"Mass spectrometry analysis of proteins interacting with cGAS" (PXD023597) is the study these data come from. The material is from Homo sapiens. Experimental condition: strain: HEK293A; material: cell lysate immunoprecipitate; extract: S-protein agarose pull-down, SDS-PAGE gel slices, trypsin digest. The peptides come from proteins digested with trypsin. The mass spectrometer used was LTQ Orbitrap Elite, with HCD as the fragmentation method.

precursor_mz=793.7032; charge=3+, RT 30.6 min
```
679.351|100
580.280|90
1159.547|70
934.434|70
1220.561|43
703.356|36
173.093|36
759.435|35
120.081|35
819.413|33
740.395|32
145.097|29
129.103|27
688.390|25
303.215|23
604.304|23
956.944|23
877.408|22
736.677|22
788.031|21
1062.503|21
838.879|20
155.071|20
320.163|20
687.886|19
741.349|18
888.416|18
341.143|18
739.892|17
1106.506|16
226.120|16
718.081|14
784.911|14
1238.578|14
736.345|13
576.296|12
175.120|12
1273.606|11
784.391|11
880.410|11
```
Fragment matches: 303.22: y2 +RK, 819.41: y6, 934.43: y7 +D, 1062.50: y8 +Q, 1159.55: y9 +P, 580.28: y9++, 1273.61: y10 +N, 838.88: y13++ +C(pam)TQ, 888.42: y14++ +V, 956.94: y15++ +H, 736.35: y17+++ +FF, 173.09: b2 +TA, 320.16: b3 +F, 703.36: b6 +FHV, 877.41: b7 +C(pam), 1106.51: b9 +TQ, 1220.56: b10 +N, 129.10: y1-H2O, 145.10: a2, 788.03: prec-NH3+++, 226.12: PQ internal, 120.08: F immonium, 736.68: y17+++ iso1
Best hit: TAFFHVC(pam)TQNPQDSQWDRK (prob. 0.90)
Theoretical neutral mass: 2378.0862 Da | Bond coverage: 12 of 18 | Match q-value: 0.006 | From protein: Cyclic GMP-AMP synthase (CGAS, Q8N884) | Protein's organism: Homo sapiens | Precursor neutral mass: 2378.088 Da | Residues the ladder does not order: T1-A2, T8-Q9, S14-D17, R18-K19